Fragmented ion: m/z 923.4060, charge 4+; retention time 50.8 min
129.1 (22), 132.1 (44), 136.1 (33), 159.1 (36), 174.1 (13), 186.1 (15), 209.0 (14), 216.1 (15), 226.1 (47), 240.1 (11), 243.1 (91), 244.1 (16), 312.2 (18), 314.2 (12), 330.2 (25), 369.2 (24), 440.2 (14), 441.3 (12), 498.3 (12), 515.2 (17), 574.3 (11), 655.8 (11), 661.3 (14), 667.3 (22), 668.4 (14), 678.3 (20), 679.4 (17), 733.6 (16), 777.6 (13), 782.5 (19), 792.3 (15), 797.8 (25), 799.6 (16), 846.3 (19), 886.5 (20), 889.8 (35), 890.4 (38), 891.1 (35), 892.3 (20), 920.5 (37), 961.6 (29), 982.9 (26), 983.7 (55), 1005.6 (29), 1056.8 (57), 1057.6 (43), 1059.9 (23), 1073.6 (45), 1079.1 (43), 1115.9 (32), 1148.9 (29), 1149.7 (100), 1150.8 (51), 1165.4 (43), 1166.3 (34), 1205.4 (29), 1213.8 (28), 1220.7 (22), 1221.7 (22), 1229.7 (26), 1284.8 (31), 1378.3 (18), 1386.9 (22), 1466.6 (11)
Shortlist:
- NQSQGYNQW(diox)QQGQFWGQKPWSQHYHQGYY: leaning, 80%
Fragment assignments:
129.1 22 unknown
132.1 44 unknown
136.1 33 immonium Y
159.1 36 immonium W
174.1 13 unknown
186.1 15 unknown
209.0 14 unknown
216.1 15 unknown
226.1 47 b2-NH3+
240.1 11 unknown
243.1 91 b2+
244.1 16 unknown
312.2 18 b3-H2O+
314.2 12 unknown
330.2 25 b3+
369.2 24 unknown
440.2 14 b4-H2O+
441.3 12 unknown
498.3 12 b5-NH3+
515.2 17 b5+
574.3 11 unknown
655.8 11 y15+++
661.3 14 b6-NH3+
667.3 22 y5+
668.4 14 unknown
678.3 20 b6+
679.4 17 unknown
733.6 16 y11++
777.6 13 unknown
782.5 19 unknown
792.3 15 b7+
797.8 25 unknown
799.6 16 unknown
846.3 19 unknown
886.5 20 unknown
889.8 35 unknown
890.4 38 y14++
891.1 35 unknown
892.3 20 unknown
920.5 37 b8+
961.6 29 unknown
982.9 26 y15++
983.7 55 unknown
1005.6 29 unknown
1056.8 57 y16++
1057.6 43 unknown
1059.9 23 unknown
1073.6 45 unknown
1079.1 43 unknown
1115.9 32 unknown
1148.9 29 y18++
1149.7 100 unknown
1150.8 51 unknown
1165.4 43 unknown
1166.3 34 unknown
1205.4 29 unknown
1213.8 28 unknown
1220.7 22 unknown
1221.7 22 unknown
1229.7 26 unknown
1284.8 31 unknown
1378.3 18 unknown
1386.9 22 unknown
1466.6 11 unknown

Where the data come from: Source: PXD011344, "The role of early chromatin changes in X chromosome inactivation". The biological source of the sample is Mus musculus. Protease used: trypsin. The fragmentation method was HCD, and the measurements were made on Orbitrap Fusion. MS2 resolution: low (0.5 m/z tolerance).